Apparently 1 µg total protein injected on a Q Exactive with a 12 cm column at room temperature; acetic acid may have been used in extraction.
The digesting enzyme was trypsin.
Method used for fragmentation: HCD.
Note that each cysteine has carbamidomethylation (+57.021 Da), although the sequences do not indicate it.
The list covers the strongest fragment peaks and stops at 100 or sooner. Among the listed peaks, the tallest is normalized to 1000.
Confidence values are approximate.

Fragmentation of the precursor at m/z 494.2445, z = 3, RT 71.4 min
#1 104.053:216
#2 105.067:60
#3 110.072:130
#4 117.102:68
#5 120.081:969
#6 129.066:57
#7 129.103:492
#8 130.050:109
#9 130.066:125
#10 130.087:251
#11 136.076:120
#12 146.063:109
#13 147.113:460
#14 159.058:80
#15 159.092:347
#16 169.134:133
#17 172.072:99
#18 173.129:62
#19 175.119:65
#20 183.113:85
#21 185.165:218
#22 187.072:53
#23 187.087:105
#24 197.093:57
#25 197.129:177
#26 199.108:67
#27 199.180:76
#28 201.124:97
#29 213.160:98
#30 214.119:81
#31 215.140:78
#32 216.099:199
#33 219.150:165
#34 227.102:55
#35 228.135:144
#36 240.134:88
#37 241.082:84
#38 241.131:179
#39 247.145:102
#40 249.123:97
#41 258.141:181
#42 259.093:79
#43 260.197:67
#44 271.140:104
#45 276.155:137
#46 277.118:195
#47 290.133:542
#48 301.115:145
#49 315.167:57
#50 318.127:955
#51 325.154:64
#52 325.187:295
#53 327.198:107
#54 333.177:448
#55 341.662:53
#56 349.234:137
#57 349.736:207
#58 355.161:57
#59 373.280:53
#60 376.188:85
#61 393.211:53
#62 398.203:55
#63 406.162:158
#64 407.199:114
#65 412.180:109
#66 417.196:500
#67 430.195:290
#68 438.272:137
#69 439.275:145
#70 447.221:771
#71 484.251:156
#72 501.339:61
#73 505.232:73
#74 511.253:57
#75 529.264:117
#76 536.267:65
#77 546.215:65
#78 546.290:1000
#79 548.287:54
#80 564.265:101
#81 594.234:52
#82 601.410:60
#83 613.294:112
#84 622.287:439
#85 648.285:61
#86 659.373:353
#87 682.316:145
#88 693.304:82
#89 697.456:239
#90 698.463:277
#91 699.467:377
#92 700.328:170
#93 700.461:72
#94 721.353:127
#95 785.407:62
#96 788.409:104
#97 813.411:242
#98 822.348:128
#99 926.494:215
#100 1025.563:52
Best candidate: MWVFEEIVNGEK
Posterior probability: 0.99
Precursor error: +3.3 ppm; Intensity explained: 59%; Bonds covered: 10 of 11; Observed mass: 1479.712 Da; Residues whose order the peaks leave open: M1-W2
Fragment annotation:
immonium M	104.053
immonium F	120.081
y1-H2O	129.103
y2-NH3++	130.066
y1-NH3	130.087
y1	147.113
immonium W	159.092
int NG	172.072
int IV-CO	185.165
int GE	187.072
int IV	213.160
int VN	214.119
int VF-CO	219.150
int EE-H2O	241.082
int VF	247.145
int FE-CO	249.123
int EE	259.093
int VNG	271.140
y2	276.155
int FE	277.118
a2	290.133
int NGE	301.115
y3-H2O	315.167
b2	318.127
y3	333.177
int VFE	376.188
int FEE	406.162
b3	417.196
y4-NH3	430.195
y4	447.221
int VFEE	505.232
y5-NH3	529.264
a4	536.267
y5	546.290
b4	564.265
y6	659.373
b5	693.304
y7	788.409
b6	822.348